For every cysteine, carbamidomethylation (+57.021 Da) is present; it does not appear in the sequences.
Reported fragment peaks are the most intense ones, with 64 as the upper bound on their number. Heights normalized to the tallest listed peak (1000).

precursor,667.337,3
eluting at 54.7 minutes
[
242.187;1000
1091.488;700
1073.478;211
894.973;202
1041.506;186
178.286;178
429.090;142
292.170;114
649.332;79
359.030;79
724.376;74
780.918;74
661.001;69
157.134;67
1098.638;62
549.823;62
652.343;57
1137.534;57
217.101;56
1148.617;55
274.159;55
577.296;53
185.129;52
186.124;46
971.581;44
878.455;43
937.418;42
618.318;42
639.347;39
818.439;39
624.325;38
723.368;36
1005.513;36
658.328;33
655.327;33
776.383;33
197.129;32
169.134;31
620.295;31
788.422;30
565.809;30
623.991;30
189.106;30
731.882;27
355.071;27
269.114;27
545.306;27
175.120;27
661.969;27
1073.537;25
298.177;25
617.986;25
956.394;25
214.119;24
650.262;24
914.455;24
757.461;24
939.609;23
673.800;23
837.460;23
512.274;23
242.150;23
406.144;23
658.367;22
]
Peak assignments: 577.296 [y(7)], 818.439 [y(10) +GIA], 956.394 [b(8)], 620.295 [b(11)²⁺ +IIG], 776.383 [b(15)²⁺], 186.124 [y(2)-H2O]
Candidate peptides: {"TDQSHQCVIIGIAGASASGK": "90%"}
Modifications: only the fixed ones
Molecular formula: C82H138N26O30S
Monoisotopic mass: 1998.9793 Da
Explained intensity: 5%
Bond coverage: 5 of 19
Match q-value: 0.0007
Species: Escherichia coli
Observed mass: 1998.989 Da
Residues whose order the peaks leave open: T1-V8, I12-A13, G14-A15, S16-K20

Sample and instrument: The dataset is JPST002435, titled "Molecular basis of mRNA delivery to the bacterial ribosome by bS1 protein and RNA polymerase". The sample was taken from Escherichia coli. Sample conditions: fraction: peptide SEC fraction 10. Digest: trypsin. Measured on Orbitrap Fusion Lumos (HCD).